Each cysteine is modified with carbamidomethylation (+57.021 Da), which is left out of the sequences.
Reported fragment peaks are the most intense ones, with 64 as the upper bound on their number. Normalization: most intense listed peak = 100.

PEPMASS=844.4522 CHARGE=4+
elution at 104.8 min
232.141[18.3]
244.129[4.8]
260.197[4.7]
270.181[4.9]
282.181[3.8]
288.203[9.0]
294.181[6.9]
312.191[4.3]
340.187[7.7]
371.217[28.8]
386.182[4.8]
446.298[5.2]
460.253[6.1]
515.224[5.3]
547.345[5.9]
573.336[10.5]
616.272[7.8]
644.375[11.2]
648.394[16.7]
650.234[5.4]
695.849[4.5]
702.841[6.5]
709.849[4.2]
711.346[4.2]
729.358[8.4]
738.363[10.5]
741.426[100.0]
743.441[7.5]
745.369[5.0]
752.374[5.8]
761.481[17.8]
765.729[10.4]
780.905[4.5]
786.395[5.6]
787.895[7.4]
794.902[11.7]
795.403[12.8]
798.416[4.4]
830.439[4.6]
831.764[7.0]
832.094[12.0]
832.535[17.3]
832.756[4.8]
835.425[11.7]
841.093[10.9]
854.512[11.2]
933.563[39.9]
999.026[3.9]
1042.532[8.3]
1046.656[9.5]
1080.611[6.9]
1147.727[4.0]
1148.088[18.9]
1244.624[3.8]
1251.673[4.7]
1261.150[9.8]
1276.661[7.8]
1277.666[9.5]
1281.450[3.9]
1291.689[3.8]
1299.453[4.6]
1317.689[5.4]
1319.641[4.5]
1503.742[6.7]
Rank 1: VLLSLEHGLW[+31.9898]APNLHFHSPNPEIPALLDGR
Conf.: long shot, 30%
Alternatives: something unlisted (likely, 70%)
Precursor neutral mass: 3373.780 Da
Matched peaks:
y2	232.141
internal-IPA	282.181
internal-PEI	340.187
y7^2+	371.217
y4	460.253
y5	573.336
y6	644.375
y7	741.426
b20^3+	765.729
b22^3+	841.093
y8	854.512
b17^2+	999.026
b18^2+	1042.532
y10	1080.611
b20^2+	1148.088
b11	1251.673
b22^2+	1261.150
b23^2+	1317.689

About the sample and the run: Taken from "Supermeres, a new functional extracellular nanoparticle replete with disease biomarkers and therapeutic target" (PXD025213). This one is from Homo sapiens. Proteins were digested with trypsin. Spectra were recorded on Q Exactive Plus using HCD fragmentation.